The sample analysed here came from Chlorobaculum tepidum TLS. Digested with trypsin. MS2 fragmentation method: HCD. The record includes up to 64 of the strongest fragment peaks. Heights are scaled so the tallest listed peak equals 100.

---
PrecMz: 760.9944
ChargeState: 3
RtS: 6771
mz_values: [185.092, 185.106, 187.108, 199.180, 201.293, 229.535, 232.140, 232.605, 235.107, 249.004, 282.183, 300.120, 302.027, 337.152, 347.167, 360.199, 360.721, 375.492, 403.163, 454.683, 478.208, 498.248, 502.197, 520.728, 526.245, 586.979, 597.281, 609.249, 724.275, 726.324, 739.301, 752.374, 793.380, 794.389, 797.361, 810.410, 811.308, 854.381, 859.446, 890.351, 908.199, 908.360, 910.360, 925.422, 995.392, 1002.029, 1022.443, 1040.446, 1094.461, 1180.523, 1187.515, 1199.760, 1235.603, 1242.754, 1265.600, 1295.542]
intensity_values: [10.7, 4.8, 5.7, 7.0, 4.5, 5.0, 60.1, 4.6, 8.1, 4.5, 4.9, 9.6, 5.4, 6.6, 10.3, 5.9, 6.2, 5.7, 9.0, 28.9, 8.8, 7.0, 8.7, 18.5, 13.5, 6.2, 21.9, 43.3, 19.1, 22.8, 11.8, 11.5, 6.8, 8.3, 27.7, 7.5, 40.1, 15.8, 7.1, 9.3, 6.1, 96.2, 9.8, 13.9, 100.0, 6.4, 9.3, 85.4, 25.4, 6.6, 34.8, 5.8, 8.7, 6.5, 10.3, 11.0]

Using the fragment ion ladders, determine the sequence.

Since the precursor at m/z 760.9944 has charge 3+, its neutral mass is 2279.961 Da.

y series, C-terminal residue first, counted from water plus a proton (19.018):
y2 232.140: +213.122 = a gap that could be G + R, or N + V
y3 347.167: +115.027 = D
y4 478.208: +131.041 = M
y5 609.249: +131.041 = M
y6 724.275: +115.026 = D
y7 811.308: +87.033 = S
y8 908.360: +97.052 = P
y9 995.392: +87.032 = S
y10 1094.461: +99.069 = V
From the final y ion to the full peptide (MH+): 1186.51 = an open gap

b ions, from the N-terminus, starting at a proton (1.007):
b(n) 526.245: +525.238 = an open gap
b(n) 597.281: +71.036 = A
b(n) 726.324: +129.043 = E
b(n) 797.361: +71.037 = A
b(n) 854.381: +57.020 = G
b(n) 925.422: +71.041 = A
b(n) 1040.446: +115.024 = D
b(n) 1187.515: +147.069 = F

Partial sequence: [525.238 Da]AEAGADFVSPSDMMD[213.122 Da].

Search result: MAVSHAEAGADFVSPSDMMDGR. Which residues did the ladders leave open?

MAVSH weighs 525.237, for the gap of 525.238.
GR weighs 213.123, for the gap of 213.122.
Peptide mass: 2279.961 Da (calculated).

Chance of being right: 0.99
Peak labels:
int. SP	185.092
int. VS	187.108
y2	232.140
int. PSD	300.120
y3	347.167
y8^2+	454.683
y4	478.208
a5	498.248
b11^2+	520.728
b5	526.245
b6	597.281
y5	609.249
y6	724.275
b7	726.324
b8	797.361
y7	811.308
b9	854.381
y8-H2O	890.351
y8	908.360
b10	925.422
y9	995.392
b11-H2O	1022.443
b11	1040.446
y10	1094.461
b12	1187.515